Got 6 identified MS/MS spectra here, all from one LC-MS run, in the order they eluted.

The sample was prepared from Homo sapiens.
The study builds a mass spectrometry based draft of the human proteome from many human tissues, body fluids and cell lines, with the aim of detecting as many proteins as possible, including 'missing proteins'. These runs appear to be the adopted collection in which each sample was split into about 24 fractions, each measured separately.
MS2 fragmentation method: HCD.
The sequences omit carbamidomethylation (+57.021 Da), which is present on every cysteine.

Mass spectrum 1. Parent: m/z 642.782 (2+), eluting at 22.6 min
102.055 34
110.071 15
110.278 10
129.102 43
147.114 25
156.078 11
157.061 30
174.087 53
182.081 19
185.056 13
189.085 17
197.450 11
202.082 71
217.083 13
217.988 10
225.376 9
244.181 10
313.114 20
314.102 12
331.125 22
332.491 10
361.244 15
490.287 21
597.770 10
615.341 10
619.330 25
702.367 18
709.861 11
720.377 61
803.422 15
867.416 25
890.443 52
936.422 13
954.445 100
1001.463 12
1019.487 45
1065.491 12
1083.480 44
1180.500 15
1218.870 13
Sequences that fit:
#1 NSESM(+15.99)TEETLK, probability 0.99
Fragment annotation:
mz,ion
147.114,y(1) +K
361.244,y(3) +TL
490.287,y(4) +E
619.330,y(5) +E
720.377,y(6) +T
867.416,y(7) +M(+15.99)
954.445,y(8) +S
1083.480,y(9) +E
202.082,b(2) +NS
331.125,b(3) +E
129.102,y(1)-H2O
702.367,y(6)-H2O
890.443,y(8)-CH4SO
1019.487,y(9)-CH4SO
185.056,b(2)-NH3
313.114,b(3)-H2O
314.102,b(3)-NH3
174.087,a(2)
189.085,int. SE-CO
217.083,int. SE
102.055,immonium E

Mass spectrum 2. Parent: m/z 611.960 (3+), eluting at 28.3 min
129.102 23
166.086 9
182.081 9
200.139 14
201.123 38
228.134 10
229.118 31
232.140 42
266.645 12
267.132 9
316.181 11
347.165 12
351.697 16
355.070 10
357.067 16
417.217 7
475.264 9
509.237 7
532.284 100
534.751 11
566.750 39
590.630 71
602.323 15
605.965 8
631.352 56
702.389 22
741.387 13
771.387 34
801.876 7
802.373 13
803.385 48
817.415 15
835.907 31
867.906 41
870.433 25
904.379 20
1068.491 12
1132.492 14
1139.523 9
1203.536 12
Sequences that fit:
#1 VEGAREVEM(+15.99)DAVGKDGR, probability 0.90
Fragment annotation:
mz,ion
232.140,y(2) +GR
347.165,y(3) +D
475.264,y(4) +K
532.284,y(5) +G
266.645,y(5)^2+
631.352,y(6) +V
316.181,y(6)^2+
702.389,y(7) +A
351.697,y(7)^2+
817.415,y(8) +D
803.385,y(15)^2+
867.906,y(16)^2+ +E
229.118,b(2) +VE
741.387,b(7)
870.433,b(8) +E
509.237,b(9)^2+ +M(+15.99)
1132.492,b(10) +D
566.750,b(10)^2+
1203.536,b(11) +A
801.876,b(15)^2+
771.387,y(15)-CH4SO^2+
835.907,y(16)-CH4SO^2+
1068.491,b(10)-CH4SO
201.123,a(2)
590.630,precursor-CH4SO^3+
605.965,precursor-H2O^3+
228.134,int. AVG
802.373,b(15)^2+ iso1

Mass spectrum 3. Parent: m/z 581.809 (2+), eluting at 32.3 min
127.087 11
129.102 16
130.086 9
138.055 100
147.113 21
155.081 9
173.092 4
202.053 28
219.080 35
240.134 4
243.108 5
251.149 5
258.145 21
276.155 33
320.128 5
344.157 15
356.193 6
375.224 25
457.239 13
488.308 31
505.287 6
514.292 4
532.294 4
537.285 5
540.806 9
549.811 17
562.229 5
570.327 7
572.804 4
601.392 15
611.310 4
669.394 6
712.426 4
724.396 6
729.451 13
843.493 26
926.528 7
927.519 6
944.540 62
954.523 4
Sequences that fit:
#1 AM(+15.99)TNQILVEK, probability 0.99
Fragment annotation:
mz,ion
147.113,y(1) +K
276.155,y(2) +E
375.224,y(3) +V
488.308,y(4) +L
601.392,y(5) +I
729.451,y(6) +Q
843.493,y(7) +N
944.540,y(8) +T
219.080,b(2) +AM(+15.99)
320.128,b(3) +T
562.229,b(5) +NQ
129.102,y(1)-H2O
130.086,y(1)-NH3
258.145,y(2)-H2O
712.426,y(6)-NH3
926.528,y(8)-H2O
927.519,y(8)-NH3
537.285,y(9)-H2O^2+
155.081,b(2)-CH4SO
724.396,b(7)-CH4SO
549.811,precursor-CH4SO^2+
572.804,precursor-H2O^2+
243.108,int. NQ
344.157,int. TNQ
356.193,int. NQI
457.239,int. TNQI

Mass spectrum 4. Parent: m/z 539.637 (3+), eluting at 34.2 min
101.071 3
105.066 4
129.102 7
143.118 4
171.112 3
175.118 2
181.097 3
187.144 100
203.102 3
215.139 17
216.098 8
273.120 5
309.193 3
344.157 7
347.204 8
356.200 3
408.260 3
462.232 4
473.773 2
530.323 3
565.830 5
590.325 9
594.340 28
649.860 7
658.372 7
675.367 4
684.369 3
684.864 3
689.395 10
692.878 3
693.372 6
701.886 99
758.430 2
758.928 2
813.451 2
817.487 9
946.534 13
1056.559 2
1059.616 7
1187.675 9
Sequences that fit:
#1 TISQGAIEKVKDATR, probability 0.99
Fragment annotation:
mz,ion
175.118,y(1) +R
347.204,y(3) +AT
462.232,y(4) +D
590.325,y(5) +K
689.395,y(6) +V
817.487,y(7) +K
946.534,y(8) +E
473.773,y(8)^2+
1059.616,y(9) +I
565.830,y(10)^2+ +A
1187.675,y(11) +G
594.340,y(11)^2+
658.372,y(12)^2+ +Q
701.886,y(13)^2+ +S
758.430,y(14)^2+ +I
215.139,b(2) +TI
649.860,y(12)-NH3^2+
692.878,y(13)-H2O^2+
693.372,y(13)-NH3^2+
187.144,a(2)
216.098,int. SQ
273.120,int. SQG
344.157,int. SQGA
101.071,immonium Q
758.928,y(14)^2+ iso1

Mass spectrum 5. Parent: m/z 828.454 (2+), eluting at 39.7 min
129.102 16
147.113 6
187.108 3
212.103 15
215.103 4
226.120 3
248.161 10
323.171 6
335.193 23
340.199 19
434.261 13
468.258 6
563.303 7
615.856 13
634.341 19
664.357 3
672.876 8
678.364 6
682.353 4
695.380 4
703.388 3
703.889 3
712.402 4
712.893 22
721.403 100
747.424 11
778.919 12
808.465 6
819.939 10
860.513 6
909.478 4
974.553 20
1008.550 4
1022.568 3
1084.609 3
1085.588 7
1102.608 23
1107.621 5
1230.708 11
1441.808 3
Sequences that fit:
#1 VDPNKQNLIAEVSTK, probability 0.99
Fragment annotation:
mz,ion
147.113,y(1) +K
248.161,y(2) +T
335.193,y(3) +S
434.261,y(4) +V
563.303,y(5) +E
634.341,y(6) +A
747.424,y(7) +I
860.513,y(8) +L
974.553,y(9) +N
1102.608,y(10) +Q
1230.708,y(11) +K
615.856,y(11)^2+
672.876,y(12)^2+ +N
1441.808,y(13) +P
721.403,y(13)^2+
778.919,y(14)^2+ +D
215.103,b(2) +VD
682.353,b(6)
909.478,b(8) +NL
1022.568,b(9) +I
129.102,y(1)-H2O
1084.609,y(10)-H2O
1085.588,y(10)-NH3
712.402,y(13)-H2O^2+
712.893,y(13)-NH3^2+
187.108,a(2)
819.939,precursor-NH3^2+
212.103,int. PN
340.199,int. PNK
468.258,int. PNKQ
695.380,int. PNKQNL

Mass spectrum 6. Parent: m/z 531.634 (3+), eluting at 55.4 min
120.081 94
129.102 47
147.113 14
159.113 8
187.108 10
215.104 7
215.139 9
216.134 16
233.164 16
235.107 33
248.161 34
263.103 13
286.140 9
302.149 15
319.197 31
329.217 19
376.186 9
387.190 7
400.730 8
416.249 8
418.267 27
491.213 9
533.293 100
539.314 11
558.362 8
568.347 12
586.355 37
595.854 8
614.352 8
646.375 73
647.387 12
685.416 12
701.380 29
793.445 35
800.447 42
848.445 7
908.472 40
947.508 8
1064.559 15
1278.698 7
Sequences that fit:
#1 VSKTLGVDFIDVATK, probability 0.99
Fragment annotation:
mz,ion
147.113,y(1) +K
248.161,y(2) +T
319.197,y(3) +A
418.267,y(4) +V
533.293,y(5) +D
646.375,y(6) +I
793.445,y(7) +F
908.472,y(8) +D
1064.559,y(10) +GV
1278.698,y(12) +TL
187.108,b(2) +VS
416.249,b(4) +KT
586.355,b(6) +LG
685.416,b(7) +V
800.447,b(8) +D
400.730,b(8)^2+
947.508,b(9) +F
129.102,y(1)-H2O
568.347,b(6)-H2O
159.113,a(2)
558.362,a(6)
215.104,int. VD
215.139,int. TL
216.134,int. SK
235.107,int. DF-CO
263.103,int. DF
286.140,int. DVA
376.186,int. DFI
387.190,int. DVAT
491.213,int. DFID
120.081,immonium F